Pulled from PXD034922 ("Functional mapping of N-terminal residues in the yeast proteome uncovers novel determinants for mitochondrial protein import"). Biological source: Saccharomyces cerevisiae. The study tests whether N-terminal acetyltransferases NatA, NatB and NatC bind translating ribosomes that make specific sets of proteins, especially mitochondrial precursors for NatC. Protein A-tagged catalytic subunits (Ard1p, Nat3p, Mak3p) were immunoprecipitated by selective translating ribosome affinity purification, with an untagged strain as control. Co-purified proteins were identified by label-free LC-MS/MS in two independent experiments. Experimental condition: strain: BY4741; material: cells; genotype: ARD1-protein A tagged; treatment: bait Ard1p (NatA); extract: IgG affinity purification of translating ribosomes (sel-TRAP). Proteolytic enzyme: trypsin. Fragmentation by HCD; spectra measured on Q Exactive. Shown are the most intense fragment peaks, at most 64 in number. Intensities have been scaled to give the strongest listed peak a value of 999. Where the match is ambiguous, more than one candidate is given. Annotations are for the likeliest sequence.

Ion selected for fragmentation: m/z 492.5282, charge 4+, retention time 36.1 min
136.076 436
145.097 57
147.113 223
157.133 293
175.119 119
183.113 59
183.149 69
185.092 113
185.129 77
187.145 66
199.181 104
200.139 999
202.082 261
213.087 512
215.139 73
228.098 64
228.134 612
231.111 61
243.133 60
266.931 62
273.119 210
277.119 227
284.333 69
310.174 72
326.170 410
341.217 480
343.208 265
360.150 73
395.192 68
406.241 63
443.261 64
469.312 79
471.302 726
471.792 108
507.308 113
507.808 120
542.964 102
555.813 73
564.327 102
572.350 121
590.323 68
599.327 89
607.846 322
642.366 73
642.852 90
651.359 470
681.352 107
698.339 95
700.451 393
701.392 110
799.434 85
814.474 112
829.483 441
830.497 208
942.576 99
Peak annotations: 147.113 -> y1 +K; 471.302 -> y4 +PAR; 700.451 -> y6 +TK; 829.483 -> y7 +E; 942.576 -> y8 +L; 471.792 -> y8(2+); 507.308 -> y9(2+) +A; 564.327 -> y10(2+) +N; 607.846 -> y11(2+) +S; 651.359 -> y12(2+) +S; 542.964 -> y15(3+) +PDL; 228.134 -> b2 +NI; 341.217 -> b3 +L; 406.241 -> y7-H2O(2+); 555.813 -> y10-NH3(2+); 599.327 -> y11-NH3(2+); 642.366 -> y12-H2O(2+); 642.852 -> y12-NH3(2+); 200.139 -> a2; 157.133 -> int AL-CO; 185.092 -> int PD-CO; 185.129 -> int AL; 202.082 -> int SN; 213.087 -> int PD; 215.139 -> int LE-CO; 243.133 -> int LE; 273.119 -> int SNA; 326.170 -> int LPD; 360.150 -> int SSNA; 507.808 -> y9(2+) M+1
Candidates, best first:
* NILPDLSSNALETKPARK (high)
Modifications: none
Molecular formula: C85H147N25O28
Calculated monoisotopic mass: 1966.0847 Da
Matched intensity: 73%
Backbone bonds with an ion: 11 of 17
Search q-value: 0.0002
Protein match: Nuclear segregation protein BFR1 (BFR1, P38934)
Location: 309-326
Observed mass: 1966.084 Da